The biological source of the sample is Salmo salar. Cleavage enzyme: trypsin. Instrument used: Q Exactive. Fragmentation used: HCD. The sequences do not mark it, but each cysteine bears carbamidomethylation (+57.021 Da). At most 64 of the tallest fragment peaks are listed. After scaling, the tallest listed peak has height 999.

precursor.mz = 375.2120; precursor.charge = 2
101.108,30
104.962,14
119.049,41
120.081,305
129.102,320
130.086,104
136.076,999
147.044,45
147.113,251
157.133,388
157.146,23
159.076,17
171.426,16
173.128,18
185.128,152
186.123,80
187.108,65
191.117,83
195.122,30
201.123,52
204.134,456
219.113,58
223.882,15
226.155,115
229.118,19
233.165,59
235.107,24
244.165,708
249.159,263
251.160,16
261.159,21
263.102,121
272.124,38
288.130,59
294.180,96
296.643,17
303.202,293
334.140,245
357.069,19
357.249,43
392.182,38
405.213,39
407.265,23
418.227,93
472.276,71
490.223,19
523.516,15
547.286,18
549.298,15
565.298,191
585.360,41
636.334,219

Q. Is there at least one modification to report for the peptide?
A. Modifications to report: none.

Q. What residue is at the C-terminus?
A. Lysine, written K.

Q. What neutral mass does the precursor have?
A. First m/z − 1.00728, then × 2: 748.409 Da.

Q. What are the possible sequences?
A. IAFDVGK, 99%

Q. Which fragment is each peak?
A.
204.134: y2
157.133: a2
129.102: y1-H2O
120.081: immonium F
303.202: y3
147.113: y1
334.140: internal AFD
636.334: y6
565.298: y5
185.128: b2
130.086: y1-NH3
418.227: y4
186.123: y2-H2O
187.108: y2-NH3
272.124: internal DVG
101.108: immonium K
547.286: y5-H2O

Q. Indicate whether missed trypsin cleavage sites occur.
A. The peptide contains none.

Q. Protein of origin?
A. Fibrinogen beta chain (LOC106578170, A0A1S3NAJ7), residues 302 to 308 (shared; other genes: 1).

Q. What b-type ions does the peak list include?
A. b2.